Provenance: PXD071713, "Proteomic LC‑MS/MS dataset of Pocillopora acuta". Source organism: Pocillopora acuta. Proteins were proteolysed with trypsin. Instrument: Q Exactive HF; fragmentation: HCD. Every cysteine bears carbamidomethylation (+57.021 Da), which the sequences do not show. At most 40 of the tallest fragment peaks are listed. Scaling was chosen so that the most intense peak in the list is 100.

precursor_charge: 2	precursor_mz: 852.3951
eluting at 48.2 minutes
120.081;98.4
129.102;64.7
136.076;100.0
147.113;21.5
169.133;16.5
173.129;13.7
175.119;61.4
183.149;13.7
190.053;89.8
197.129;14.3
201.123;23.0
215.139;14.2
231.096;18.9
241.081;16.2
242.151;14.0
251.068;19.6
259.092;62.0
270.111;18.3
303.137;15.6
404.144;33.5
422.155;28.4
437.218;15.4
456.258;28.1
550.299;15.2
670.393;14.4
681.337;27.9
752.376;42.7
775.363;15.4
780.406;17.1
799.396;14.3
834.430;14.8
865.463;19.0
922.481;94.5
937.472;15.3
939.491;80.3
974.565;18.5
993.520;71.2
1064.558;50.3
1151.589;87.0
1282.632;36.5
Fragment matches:
* 175.119 = y1+
* 437.218 = y3+
* 550.299 = y4+
* 681.337 = y5+
* 752.376 = y6+
* 865.463 = y7+
* 922.481 = y8+
* 993.520 = y9+
* 1064.558 = y10+
* 1151.589 = y11+
* 1282.632 = y12+
* 259.092 = b2+
* 422.155 = b3+
* 241.081 = b2-H2O+
* 404.144 = b3-H2O+
* 231.096 = a2+
* 242.151 = AGL internal
* 120.081 = F immonium
* 136.076 = Y immonium
Peptide call: EEYMSAAGLAMLFDR (more likely than not); else EEYMSAAGIAMLFDR (less likely)